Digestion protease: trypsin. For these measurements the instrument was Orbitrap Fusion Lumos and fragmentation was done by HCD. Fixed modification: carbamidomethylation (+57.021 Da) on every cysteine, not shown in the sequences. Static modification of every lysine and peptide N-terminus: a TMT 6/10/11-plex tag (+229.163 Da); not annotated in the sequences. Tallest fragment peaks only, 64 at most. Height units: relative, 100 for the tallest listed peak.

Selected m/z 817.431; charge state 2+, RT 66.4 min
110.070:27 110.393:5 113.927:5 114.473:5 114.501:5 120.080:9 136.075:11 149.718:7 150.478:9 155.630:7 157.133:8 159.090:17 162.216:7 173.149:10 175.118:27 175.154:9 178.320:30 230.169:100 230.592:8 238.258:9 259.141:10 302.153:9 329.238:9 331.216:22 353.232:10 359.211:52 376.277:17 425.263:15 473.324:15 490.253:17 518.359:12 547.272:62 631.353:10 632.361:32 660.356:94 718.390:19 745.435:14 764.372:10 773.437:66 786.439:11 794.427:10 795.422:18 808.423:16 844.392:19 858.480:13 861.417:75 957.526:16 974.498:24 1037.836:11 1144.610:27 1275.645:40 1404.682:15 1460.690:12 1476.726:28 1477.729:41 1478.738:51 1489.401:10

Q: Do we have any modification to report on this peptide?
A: Modifications to report: none.

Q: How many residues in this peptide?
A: Peptide length = 13 residues.

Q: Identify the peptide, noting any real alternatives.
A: EMGIIPSWGGTTR
Estimated probability: 99%

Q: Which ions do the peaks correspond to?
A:
y1: 175.12
y7: 764.37
y8: 861.42
y9: 974.50
y11: 1144.61
y12: 1275.65
b1: 359.21
b2: 490.25
b3: 547.27
b4: 660.36
b5: 773.44
b7: 957.53
y2-NH3: 259.14
y8-NH3: 844.39
a1: 331.22
a4: 632.36
prec-H2O(2+): 808.42
int MGI: 302.15
imm W: 159.09
whole tag: 230.17

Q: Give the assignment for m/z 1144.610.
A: That's y11 at m/z 1144.610, in other words the last 11 residues (GIIPSWGGTTR), charge 1+.